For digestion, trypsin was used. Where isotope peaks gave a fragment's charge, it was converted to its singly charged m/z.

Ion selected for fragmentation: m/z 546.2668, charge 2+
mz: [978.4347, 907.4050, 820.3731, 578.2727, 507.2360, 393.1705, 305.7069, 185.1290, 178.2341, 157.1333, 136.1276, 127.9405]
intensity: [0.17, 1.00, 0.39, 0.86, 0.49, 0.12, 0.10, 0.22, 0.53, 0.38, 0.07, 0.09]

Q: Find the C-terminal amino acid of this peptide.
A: R (arginine).

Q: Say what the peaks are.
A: 907.4050 (y8); 578.2727 (y5); 507.2360 (y4); 820.3731 (y7); 157.1333 (a2); 185.1290 (b2); 978.4347 (y9)

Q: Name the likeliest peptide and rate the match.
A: LASNQASMNR (prob. 99%)